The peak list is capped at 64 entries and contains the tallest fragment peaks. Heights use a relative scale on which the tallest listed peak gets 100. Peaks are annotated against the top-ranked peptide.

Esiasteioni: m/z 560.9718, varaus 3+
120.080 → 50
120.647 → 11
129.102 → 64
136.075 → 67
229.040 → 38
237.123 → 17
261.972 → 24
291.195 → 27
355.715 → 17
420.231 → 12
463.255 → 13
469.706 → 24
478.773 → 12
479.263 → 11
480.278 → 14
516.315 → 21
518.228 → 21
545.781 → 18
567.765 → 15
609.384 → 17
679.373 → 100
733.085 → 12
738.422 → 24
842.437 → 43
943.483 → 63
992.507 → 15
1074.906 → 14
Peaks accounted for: 136.075 is imm. Y | 516.315 is y(4)+ | 609.384 is b(5)+ | 679.373 is y(5)+ | 738.422 is b(6)+ | 842.437 is y(6)+ | 943.483 is y(7)+
Leading candidate: KRPNLETYYERVL (90%)
Elemental formula: C76H121N21O22
Theoretical neutral mass: 1679.8995 Da
Intensity explained: 44%
Cleavages seen: 5 of 12
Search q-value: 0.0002
Source protein: Ganglioside-induced differentiation-associated protein 1 (GDAP1, Q8TB36)
Location: 272-284
Residues the ladder does not order: K1-L5, E10-L13

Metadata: Species sampled: Homo sapiens. Sample details: material: frontal cortex; clinical group: Alzheimer's disease. Protein digestion was performed with Lys-N. Instrument = Orbitrap Eclipse; fragmentation = HCD.